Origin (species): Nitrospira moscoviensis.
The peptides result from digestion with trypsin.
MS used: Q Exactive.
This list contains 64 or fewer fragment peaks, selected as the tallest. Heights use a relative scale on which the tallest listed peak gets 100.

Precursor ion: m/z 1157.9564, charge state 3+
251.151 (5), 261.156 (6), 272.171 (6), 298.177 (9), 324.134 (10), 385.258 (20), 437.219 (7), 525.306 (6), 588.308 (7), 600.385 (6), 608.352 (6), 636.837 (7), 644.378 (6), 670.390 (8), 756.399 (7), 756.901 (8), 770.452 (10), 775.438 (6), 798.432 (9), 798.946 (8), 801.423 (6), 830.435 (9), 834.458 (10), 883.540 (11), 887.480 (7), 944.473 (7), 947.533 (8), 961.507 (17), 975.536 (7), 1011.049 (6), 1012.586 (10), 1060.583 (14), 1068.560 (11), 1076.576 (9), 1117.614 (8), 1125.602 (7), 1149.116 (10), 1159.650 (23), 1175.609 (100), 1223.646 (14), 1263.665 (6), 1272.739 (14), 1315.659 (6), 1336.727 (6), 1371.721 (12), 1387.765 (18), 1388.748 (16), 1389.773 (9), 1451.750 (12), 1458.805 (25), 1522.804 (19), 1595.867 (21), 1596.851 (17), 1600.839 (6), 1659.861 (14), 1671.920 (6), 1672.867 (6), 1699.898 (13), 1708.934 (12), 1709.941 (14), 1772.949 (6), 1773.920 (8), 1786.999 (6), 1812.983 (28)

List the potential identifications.
TALLRDYQVDPVTGAVLHADLFEISM[Oxidation]SKPIR [0.99]

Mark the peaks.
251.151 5 internal LH
261.156 6 n/a
272.171 6 n/a
298.177 9 internal PVT
324.134 10 internal HAD
385.258 20 y3
437.219 7 internal LHAD
525.306 6 internal PVTGAV
588.308 7 b10^2
600.385 6 y5
608.352 6 n/a
636.837 7 b11^2
644.378 6 n/a
670.390 8 b6
756.399 7 b14-H2O^2
756.901 8 b14-NH3^2
770.452 10 y7-CH4SO
775.438 6 n/a
798.432 9 y14-CH4SO^2
798.946 8 n/a
801.423 6 n/a
830.435 9 y14^2
834.458 10 y7
883.540 11 y8-CH4SO
887.480 7 n/a
944.473 7 b8-NH3
947.533 8 y8
961.507 17 b8
975.536 7 b18^2
1011.049 6 b19^2
1012.586 10 y9-CH4SO
1060.583 14 b9
1068.560 11 b20^2
1076.576 9 y9
1117.614 8 n/a
1125.602 7 n/a
1149.116 10 y21^2
1159.650 23 y10-CH4SO
1175.609 100 b10
1223.646 14 y10
1263.665 6 n/a
1272.739 14 y11-CH4SO
1315.659 6 n/a
1336.727 6 y11
1371.721 12 b12
1387.765 18 y12-CH4SO
1388.748 16 n/a
1389.773 9 n/a
1451.750 12 y12
1458.805 25 y13-CH4SO
1522.804 19 y13
1595.867 21 y14-CH4SO
1596.851 17 n/a
1600.839 6 b15
1659.861 14 y14
1671.920 6 a16
1672.867 6 n/a
1699.898 13 b16
1708.934 12 y15-CH4SO
1709.941 14 y15-CH4SO iso1
1772.949 6 y15
1773.920 8 n/a
1786.999 6 n/a
1812.983 28 b17

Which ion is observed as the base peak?
Ion b10 is the peak at m/z 1175.609: the first 10 residues (TALLRDYQVD), charge 1+.

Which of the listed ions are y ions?
y3, y5, y7, y8, y9, y10, y11, y12, y13, y14, y15 and y21.

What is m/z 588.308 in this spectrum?
Ion: b10^2. m/z: 588.308. Corresponds to the first 10 residues (TALLRDYQVD), charge 2+.